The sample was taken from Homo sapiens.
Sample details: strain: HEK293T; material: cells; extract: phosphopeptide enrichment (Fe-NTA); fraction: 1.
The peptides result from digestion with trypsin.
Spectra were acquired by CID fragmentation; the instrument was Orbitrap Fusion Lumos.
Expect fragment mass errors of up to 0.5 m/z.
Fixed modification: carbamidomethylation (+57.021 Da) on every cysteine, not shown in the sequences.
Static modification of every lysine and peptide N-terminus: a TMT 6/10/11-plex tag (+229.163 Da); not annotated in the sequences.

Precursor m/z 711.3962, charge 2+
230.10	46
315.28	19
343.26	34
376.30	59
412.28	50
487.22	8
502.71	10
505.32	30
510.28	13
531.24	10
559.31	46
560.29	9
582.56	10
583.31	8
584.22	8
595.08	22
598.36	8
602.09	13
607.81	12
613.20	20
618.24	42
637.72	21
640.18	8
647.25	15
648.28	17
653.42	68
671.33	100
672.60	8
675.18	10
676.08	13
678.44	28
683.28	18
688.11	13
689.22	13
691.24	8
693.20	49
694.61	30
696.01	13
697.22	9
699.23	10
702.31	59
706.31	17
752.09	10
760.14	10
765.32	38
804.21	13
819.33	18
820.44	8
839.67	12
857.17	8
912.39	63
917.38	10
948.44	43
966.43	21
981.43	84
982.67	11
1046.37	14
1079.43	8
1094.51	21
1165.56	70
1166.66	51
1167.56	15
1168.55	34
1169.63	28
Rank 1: IS(+79.97)FFLEK - confident
Monoisotopic mass: 1420.7773 Da; Mass error: +0.4 ppm; Share of listed intensity explained: 43%; Cleavages seen: 6 of 6; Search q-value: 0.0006; Species: Homo sapiens; Residues whose order the peaks leave open: none
Fragment annotation:
y_6-H3PO4 981.43
y_5 912.39
parent-H2O^2 702.31
y_1 376.30
b_2-H3PO4 412.28
b_3-H3PO4 559.31
b_6-H3PO4 948.44
y_3 618.24
y_4 765.32
b_1 343.26
y_2 505.32
a_1 315.28
b_5-H3PO4 819.33
b_4-H3PO4 706.31
b_6 1046.37
b_4 804.21
b_2 510.28
b_5 917.38
b_3-H3PO4 iso1 560.29
y_2-H2O 487.22
b_5-H3PO4 iso1 820.44
y_6 1079.43